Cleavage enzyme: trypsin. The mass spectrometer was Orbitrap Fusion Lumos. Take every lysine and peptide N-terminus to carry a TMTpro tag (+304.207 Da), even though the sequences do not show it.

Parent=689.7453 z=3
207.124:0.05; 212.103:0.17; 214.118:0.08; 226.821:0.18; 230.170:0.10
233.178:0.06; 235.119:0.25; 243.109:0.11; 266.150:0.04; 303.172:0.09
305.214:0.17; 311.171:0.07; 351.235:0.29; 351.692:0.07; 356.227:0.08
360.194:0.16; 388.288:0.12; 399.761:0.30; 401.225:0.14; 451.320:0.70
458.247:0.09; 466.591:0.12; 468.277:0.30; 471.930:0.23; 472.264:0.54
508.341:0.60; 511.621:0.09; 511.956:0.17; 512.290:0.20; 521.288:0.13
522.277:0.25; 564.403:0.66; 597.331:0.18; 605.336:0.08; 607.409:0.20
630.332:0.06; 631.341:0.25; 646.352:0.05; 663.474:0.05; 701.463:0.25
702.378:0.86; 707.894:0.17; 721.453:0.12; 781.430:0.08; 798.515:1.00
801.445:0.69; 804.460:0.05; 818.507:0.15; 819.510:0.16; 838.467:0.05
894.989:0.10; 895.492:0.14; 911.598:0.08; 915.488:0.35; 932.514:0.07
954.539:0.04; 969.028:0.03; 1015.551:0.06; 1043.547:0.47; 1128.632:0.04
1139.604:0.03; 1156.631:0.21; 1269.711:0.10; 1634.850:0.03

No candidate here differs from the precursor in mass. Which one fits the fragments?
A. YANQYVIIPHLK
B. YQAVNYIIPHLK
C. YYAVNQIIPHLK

Option C, YYAVNQIIPHLK. Matched b and y ions per candidate: 12 for A, 11 for B and 15 for C.

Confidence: confident
Peak labels: [(451.320, "y1"), (564.403, "y2"), (701.463, "y3"), (351.235, "y3++"), (798.515, "y4"), (399.761, "y4++"), (911.598, "y5"), (468.277, "b1"), (631.341, "b2"), (702.378, "b3"), (801.445, "b4"), (915.488, "b5"), (1043.547, "b6"), (1156.631, "b7"), (1269.711, "b8"), (1139.604, "b7-NH3"), (1015.551, "a6"), (1128.632, "a7"), (207.124, "internal-PH-CO"), (214.118, "internal-VN"), (235.119, "internal-PH"), (243.109, "internal-NQ"), (305.214, "tag ion")]